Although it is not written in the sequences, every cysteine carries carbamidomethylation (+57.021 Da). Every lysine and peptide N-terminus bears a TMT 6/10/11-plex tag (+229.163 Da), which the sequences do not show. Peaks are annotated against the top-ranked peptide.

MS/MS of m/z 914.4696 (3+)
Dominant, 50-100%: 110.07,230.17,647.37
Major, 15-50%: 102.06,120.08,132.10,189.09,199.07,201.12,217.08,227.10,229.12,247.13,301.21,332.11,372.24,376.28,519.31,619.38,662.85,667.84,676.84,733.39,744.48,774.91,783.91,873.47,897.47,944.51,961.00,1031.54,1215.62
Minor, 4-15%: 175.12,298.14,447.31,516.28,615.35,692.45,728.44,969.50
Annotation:
immonium E: 102.06
immonium H: 110.07
immonium F: 120.08
y1: 132.10
internal ES-CO: 189.09
internal ES-H2O: 199.07
internal ES: 217.08
internal PE: 227.10
y2-H2O: 229.12
whole tag: 230.17
y2: 247.13
internal PEA: 298.14
b1: 301.21
internal SED: 332.11
b2: 372.24
b3: 519.31
a4: 619.38
b4: 647.37
b11-H2O++: 667.84
b11++: 676.84
b12++: 733.39
b13-H2O++: 774.91
b13++: 783.91
b6: 873.47
b15++: 897.47
b7: 944.51
b17-NH3++: 961.00
b17++: 969.50
b8: 1031.54
b10: 1215.62
Possible peptides:
1. AAFQPEASPSHLTLNSGLVESEDL - 99%
Modifications: only the fixed ones
Formula: C117[13C]4H190N29[15N]O42
Monoisotopic mass: 2740.3758 Da
Mass error: +4.1 ppm
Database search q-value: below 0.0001
From protein: Palladin (Palld, Q9ET54)
Location: 1385-1408

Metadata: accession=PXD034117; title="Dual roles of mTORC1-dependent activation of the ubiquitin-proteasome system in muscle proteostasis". Derived from Mus musculus. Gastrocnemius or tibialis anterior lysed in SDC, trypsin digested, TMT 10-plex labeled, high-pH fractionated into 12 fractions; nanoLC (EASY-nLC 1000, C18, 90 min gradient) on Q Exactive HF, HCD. Sample details: material: skeletal muscle. The digesting enzyme was trypsin. MS used: Q Exactive HF.